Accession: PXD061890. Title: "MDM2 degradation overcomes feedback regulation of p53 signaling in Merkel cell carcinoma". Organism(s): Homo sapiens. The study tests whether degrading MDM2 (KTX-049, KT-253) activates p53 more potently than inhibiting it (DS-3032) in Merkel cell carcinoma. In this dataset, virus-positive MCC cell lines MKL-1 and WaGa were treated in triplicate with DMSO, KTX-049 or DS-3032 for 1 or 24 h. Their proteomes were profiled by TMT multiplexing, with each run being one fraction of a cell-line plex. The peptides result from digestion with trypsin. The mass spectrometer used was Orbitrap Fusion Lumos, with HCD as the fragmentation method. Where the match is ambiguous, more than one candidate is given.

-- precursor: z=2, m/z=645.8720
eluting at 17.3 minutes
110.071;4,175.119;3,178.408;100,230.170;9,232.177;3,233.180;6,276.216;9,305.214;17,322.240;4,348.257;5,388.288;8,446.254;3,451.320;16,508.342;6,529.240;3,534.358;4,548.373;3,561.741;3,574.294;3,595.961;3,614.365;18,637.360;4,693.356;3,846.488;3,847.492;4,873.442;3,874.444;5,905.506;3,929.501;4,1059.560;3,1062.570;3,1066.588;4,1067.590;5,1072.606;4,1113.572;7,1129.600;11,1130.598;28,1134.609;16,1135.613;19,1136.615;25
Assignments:
175.119  y1 +R
574.294  y5
873.442  y8 +EVA
846.488  b5
637.360  p-NH3++
305.214  intact tag
ID: [+304.2071]-LEVAEVNGR (90%)
Mods: a TMTpro tag on the N-terminus | Calculated mass: 1289.7264 Da | Matched intensity: 9% | Cleavages seen: 4 of 8 | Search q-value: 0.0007 | Protein: Calcium-binding and coiled-coil domain-containing protein 1 (CALCOCO1, Q9P1Z2) | Residues: 385-393 | Species: Homo sapiens